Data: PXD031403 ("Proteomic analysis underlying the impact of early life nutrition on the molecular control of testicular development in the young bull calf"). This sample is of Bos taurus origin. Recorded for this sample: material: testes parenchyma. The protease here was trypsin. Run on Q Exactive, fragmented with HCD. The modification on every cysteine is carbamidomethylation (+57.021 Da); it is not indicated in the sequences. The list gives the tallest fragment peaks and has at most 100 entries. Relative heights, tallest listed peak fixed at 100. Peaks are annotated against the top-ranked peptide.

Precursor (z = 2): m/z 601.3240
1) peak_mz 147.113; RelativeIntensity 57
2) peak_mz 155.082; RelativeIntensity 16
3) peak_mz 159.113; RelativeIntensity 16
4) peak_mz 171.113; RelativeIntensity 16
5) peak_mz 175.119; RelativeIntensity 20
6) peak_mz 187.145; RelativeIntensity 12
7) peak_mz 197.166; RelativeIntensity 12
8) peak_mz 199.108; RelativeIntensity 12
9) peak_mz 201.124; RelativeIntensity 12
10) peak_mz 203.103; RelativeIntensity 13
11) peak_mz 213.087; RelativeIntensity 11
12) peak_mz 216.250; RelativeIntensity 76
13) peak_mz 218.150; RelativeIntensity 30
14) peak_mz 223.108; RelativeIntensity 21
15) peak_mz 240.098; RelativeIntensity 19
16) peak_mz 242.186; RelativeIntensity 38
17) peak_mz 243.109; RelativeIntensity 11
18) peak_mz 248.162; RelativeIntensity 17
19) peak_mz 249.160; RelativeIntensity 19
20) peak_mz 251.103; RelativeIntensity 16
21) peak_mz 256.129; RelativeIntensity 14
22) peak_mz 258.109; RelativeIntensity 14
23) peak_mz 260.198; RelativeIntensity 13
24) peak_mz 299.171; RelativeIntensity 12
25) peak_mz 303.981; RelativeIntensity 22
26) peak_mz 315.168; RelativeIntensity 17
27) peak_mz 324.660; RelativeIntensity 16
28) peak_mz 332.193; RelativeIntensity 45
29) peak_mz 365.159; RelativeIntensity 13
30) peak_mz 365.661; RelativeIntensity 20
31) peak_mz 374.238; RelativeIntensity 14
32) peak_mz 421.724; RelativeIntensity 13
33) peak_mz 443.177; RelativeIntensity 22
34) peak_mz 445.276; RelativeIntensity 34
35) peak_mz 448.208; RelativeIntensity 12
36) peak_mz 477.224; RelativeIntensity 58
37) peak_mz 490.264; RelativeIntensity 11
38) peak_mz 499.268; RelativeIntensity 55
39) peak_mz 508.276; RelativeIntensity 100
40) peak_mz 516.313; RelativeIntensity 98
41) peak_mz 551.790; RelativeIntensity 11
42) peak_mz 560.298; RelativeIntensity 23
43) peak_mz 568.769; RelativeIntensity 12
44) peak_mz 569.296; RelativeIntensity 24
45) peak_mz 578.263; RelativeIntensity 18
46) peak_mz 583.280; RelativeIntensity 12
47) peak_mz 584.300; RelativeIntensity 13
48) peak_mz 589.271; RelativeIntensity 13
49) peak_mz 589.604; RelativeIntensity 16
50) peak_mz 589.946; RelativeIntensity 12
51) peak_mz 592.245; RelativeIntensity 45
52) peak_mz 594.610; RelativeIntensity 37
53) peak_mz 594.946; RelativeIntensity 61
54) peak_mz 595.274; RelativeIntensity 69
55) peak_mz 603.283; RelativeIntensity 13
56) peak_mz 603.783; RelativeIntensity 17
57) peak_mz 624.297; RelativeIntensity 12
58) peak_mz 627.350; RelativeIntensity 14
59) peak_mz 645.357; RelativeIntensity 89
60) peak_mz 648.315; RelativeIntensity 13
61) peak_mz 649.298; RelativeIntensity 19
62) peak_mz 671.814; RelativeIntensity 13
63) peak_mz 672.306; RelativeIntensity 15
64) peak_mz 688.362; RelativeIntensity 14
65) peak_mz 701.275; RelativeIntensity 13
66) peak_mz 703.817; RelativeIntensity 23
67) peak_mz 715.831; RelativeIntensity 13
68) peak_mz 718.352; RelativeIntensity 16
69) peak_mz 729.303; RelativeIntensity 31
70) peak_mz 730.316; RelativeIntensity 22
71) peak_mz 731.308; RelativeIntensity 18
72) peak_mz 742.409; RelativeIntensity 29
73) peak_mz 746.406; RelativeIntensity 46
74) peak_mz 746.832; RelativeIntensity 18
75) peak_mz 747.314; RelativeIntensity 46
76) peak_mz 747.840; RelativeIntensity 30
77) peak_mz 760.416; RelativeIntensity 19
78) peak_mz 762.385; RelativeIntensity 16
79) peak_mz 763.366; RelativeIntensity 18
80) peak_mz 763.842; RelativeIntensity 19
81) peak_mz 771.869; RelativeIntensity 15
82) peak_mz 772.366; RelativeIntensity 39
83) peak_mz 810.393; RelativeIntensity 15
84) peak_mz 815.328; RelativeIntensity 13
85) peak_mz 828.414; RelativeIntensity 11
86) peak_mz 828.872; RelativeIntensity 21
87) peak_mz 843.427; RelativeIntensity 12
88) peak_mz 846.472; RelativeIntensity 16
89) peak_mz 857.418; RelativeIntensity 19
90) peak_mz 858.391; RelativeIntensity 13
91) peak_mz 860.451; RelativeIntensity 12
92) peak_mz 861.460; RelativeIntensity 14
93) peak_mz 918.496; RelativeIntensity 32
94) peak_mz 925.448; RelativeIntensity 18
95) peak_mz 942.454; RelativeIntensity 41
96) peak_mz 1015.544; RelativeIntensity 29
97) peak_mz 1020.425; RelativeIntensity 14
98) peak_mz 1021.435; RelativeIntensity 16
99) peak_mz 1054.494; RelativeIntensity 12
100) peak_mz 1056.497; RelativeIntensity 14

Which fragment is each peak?
147.113 [y1 +K], 374.238 [y3 +VQ], 560.298 [y5 +AD], 760.416 [y7 +TV], 861.460 [y8 +T], 918.496 [y9 +G], 1015.544 [y10 +P], 508.276 [y10^2], 551.790 [y11^2 +S], 828.414 [b9], 742.409 [y7-H2O], 499.268 [y10-H2O^2], 810.393 [b9-H2O], 159.113 [a2]

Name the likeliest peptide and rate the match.
VSPGTTVADVQK
Estimated confidence: secure, 99%